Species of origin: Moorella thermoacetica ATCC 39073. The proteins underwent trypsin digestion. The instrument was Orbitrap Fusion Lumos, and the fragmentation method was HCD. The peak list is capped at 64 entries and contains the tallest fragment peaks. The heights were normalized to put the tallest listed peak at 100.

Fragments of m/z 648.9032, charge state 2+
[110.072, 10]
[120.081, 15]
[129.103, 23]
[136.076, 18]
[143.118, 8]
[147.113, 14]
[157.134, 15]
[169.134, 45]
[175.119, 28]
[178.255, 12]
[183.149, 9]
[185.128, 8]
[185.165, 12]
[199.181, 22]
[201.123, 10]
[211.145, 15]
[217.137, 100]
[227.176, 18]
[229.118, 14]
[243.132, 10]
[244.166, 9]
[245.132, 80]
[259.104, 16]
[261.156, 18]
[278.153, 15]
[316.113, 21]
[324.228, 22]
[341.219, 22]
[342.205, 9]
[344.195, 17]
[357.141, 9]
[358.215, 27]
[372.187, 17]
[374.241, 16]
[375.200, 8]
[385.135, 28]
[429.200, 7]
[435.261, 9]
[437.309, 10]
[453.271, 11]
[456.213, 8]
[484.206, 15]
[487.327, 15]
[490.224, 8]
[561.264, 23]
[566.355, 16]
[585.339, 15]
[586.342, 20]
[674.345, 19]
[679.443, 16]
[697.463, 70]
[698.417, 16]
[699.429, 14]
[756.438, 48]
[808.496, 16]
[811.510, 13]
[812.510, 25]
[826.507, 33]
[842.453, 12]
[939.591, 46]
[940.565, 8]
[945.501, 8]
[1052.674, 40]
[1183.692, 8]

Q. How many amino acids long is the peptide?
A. A total of 11 residues.

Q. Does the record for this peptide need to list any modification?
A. No, there is none to report.

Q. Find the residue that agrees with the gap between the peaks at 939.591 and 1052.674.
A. The gap is 113.083, which matches leucine or isoleucine (L/I), residue mass 113.084.

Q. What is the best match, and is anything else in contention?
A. IMIIEPIIINK
How sure: very strong

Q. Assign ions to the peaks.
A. y1 at 147.113, y2 at 261.156, y3 at 374.241, y4 at 487.327, y6 at 697.463, y7 at 826.507, y8 at 939.591, y9 at 1052.674, b2 at 245.132, b3 at 358.215, y1-H2O at 129.103, y7-H2O at 808.496, a2 at 217.137, internal-PII at 324.228, internal-IIN at 341.219, internal-IIEP at 453.271

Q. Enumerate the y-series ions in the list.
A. y1, y2, y3, y4, y6, y7, y8 and y9.